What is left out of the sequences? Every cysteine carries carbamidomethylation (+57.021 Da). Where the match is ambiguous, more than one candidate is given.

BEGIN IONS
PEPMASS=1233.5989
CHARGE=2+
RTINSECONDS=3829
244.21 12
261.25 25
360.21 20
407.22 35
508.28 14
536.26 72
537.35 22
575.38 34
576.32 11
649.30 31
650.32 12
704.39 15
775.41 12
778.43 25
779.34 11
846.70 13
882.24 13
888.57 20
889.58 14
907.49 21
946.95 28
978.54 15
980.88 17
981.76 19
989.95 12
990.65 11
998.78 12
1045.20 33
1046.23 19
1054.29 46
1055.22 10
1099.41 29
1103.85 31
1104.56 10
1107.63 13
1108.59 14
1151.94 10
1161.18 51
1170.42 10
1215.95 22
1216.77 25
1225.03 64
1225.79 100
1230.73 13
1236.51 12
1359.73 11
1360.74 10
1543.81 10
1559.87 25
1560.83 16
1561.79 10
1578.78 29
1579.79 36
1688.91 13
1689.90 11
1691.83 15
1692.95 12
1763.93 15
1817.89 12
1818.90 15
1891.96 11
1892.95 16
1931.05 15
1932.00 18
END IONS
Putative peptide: (fo)-LQHELEEAEERADIAESQVNK [45%]; alternatively (fo)-IQHELEEAEERADIAESQVNK [45%]
What each peak is (first sequence): 244.21 [y2-NH3], 261.25 [y2], 360.21 [y3], 407.22 [b3], 508.28 [a4], 536.26 [b4], 537.35 [b4 13C], 575.38 [y5], 576.32 [y5 13C], 649.30 [b5], 650.32 [b5 13C], 704.39 [y6], 775.41 [y7], 778.43 [b6], 779.34 [b6 13C], 846.70 [b14 2+], 888.57 [y8], 889.58 [y8 13C], 907.49 [b7], 978.54 [b8], 1045.20 [b18-H2O 2+], 1054.29 [b18 2+], 1099.41 [y19 2+], 1103.85 [b19 2+], 1107.63 [b9], 1225.03 [p-H2O 2+], 1230.73 [y11], 1236.51 [b10], 1359.73 [y12], 1360.74 [y12 13C], 1559.87 [y14], 1560.83 [y14 13C], 1578.78 [b13], 1579.79 [b13 13C], 1688.91 [y15], 1689.90 [y15 13C], 1691.83 [b14], 1692.95 [b14 13C], 1817.89 [y16], 1818.90 [y16 13C], 1891.96 [b16], 1892.95 [b16 13C], 1931.05 [y17], 1932.00 [y17 13C]

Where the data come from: The sample under study is from Homo sapiens. Recorded for this sample: material: skeletal muscle biopsy; clinical group: healthy (no neuromuscular disorder); extract: whole tissue protein lysate, tryptic digest. Proteins were cut into peptides with trypsin. Recorded with HCD fragmentation (instrument: Orbitrap Fusion Lumos). Fragments were measured at unit resolution, so match them within 0.5 m/z.